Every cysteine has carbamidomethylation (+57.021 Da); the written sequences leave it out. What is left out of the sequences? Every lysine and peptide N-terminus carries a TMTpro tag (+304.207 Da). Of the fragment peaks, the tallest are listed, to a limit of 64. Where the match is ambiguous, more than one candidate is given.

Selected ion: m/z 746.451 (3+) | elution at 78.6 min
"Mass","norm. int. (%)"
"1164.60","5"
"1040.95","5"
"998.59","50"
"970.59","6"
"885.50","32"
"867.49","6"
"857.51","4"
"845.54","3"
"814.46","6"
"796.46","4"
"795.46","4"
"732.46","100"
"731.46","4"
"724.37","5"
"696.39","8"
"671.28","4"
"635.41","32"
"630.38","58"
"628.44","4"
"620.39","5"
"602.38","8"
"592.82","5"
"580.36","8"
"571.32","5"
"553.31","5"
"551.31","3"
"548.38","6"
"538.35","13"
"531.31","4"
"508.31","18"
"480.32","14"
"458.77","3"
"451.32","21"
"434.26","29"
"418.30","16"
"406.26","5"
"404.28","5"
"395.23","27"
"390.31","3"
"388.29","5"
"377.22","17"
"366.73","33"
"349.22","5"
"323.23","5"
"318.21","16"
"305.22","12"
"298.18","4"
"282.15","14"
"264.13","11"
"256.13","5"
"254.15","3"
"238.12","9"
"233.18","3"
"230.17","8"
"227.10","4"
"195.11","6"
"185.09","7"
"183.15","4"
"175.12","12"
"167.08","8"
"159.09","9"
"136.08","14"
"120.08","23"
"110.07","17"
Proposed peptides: {"EPVPSALPPSLIPPSK": "secure"}
Mods: only the fixed ones
Elemental formula: C92[13C]14H175N19[15N]4O28
Matched intensity: 70%
Protein: Epidermal growth factor receptor substrate 15-like 1 (EPS15L1, Q9UBC2)
Order taken from the database: P4-S5, P8-L11
Peak annotations:
y1 +K	451.32
y2 +S	538.35
y3 +P	635.41
y3^2	318.21
y4 +P	732.46
y4^2	366.73
y5 +I	845.54
y9^2	620.39
b1 +E	434.26
b2 +P	531.31
b3 +V	630.38
b5 +PS	814.46
b6 +A	885.50
b7 +L	998.59
b5-H2O	796.46
b6-H2O	867.49
a1	406.26
a3	602.38
a6	857.51
a7	970.59
internal PS-H2O	167.08
internal PS	185.09
internal PP	195.11
internal PSA-H2O	238.12
internal PSA	256.13
internal PPS-H2O	264.13
internal PPS	282.15
internal PSL	298.18
internal LPPS	395.23
internal PPSLI	508.31
tag ion	305.22

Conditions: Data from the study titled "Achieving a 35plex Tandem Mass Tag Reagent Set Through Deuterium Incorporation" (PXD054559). The material is from Homo sapiens. Experimental condition: material: cells. Digestion was done with trypsin. Fragmentation mode: HCD.